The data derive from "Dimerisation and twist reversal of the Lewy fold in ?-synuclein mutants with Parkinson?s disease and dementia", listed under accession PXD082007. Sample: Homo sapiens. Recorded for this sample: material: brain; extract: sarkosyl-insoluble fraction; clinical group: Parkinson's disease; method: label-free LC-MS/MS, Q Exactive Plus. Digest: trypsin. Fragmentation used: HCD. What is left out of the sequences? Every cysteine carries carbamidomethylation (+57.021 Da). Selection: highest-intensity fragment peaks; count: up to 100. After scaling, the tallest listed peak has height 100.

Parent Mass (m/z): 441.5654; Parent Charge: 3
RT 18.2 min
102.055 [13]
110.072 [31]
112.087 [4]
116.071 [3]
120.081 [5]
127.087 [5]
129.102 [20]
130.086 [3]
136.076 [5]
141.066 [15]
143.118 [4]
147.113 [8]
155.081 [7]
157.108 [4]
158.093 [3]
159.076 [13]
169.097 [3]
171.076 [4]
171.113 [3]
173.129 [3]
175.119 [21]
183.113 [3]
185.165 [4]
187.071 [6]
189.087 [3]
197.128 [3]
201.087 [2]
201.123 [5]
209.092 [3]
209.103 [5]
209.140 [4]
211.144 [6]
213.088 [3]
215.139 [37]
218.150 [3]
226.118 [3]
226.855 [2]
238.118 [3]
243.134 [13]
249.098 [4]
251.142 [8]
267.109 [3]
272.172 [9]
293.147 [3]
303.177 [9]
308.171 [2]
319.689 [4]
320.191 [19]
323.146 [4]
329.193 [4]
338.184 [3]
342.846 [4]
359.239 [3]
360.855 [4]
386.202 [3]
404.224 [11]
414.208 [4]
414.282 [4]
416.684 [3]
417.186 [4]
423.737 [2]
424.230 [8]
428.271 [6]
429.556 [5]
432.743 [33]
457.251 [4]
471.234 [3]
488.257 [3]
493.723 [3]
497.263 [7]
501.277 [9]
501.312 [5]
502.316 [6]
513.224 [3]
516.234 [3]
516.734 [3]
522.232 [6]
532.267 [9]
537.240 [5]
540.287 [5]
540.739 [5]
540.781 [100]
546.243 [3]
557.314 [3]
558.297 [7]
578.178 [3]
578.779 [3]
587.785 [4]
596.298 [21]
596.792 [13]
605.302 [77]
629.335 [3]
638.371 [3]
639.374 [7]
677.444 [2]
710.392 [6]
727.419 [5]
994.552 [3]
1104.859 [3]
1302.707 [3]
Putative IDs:
- IESQ[+0.9840]HGIERPR (99%)
Modified residues: deamidation on Q4
Calculated monoisotopic mass: 1321.6739 Da
Error: +0.4 ppm
Bond coverage: 9 of 10
Protein match: Protein piccolo (PCLO, Q9Y6V0)
Position in protein: 3847-3857
Organism: Homo sapiens
Observed mass: 1321.674 Da
Stretches of unproven order: G6-I7
What each peak is: 175.119 = y1, 272.172 = y2, 428.271 = y3, 557.314 = y4, 727.419 = y6, 432.743 = y7²⁺, 497.263 = y8²⁺, 540.781 = y9²⁺, 360.855 = y9³⁺, 605.302 = y10²⁺, 243.134 = b2, 157.108 = y1-H2O, 158.093 = y1-NH3, 540.287 = y4-NH3, 710.392 = y6-NH3, 423.737 = y7-H2O²⁺, 424.230 = y7-NH3²⁺, 488.257 = y8-H2O²⁺, 532.267 = y9-NH3²⁺, 596.298 = y10-H2O²⁺, 596.792 = y10-NH3²⁺, 215.139 = a2, 143.118 = internal GI-CO, 171.113 = internal GI, 267.109 = internal Q[+0.9840]H, 308.171 = internal HGI, 102.055 = imm. E, 110.072 = imm. H, 112.087 = imm. R-NH3